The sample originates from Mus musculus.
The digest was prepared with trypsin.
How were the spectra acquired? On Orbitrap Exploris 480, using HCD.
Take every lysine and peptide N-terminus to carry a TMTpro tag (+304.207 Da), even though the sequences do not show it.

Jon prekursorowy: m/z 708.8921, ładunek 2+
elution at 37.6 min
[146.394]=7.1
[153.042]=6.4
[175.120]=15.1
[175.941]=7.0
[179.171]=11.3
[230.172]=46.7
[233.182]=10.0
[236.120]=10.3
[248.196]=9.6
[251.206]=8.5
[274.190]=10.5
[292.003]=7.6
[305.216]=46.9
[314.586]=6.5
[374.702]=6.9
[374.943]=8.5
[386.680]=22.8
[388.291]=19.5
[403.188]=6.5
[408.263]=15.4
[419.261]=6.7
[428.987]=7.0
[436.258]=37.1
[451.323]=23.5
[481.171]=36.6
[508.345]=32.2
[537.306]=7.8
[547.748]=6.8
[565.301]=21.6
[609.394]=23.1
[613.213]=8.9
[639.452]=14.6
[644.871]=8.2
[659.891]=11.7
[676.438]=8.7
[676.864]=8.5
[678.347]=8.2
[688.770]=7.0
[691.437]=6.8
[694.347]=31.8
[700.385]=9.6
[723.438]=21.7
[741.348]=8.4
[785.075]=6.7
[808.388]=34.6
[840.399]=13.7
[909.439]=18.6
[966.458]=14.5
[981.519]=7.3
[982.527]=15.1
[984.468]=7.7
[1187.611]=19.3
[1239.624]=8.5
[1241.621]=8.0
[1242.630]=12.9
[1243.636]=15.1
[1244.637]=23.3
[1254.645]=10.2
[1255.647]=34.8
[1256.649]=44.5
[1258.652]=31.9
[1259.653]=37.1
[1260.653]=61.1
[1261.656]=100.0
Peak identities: y1 = 451.323 | y2 = 508.345 | y3 = 609.394 | y4 = 723.438 | y6 = 981.519 | b1 = 436.258 | b2 = 565.301 | b3 = 694.347 | b4 = 808.388 | b5 = 909.439 | b6 = 966.458 | a1 = 408.263 | a2 = 537.306 | cleaved tag = 305.216
Proposed peptide: MEENTGK (very high, 99%)
Error: +8.5 ppm
Bonds covered: 6 of 6
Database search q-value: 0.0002
From protein: cGMP-specific 3',5'-cyclic phosphodiesterase (Pde5a, Q8CG03)
Organism: Mus musculus
Neutral mass: 1415.770 Da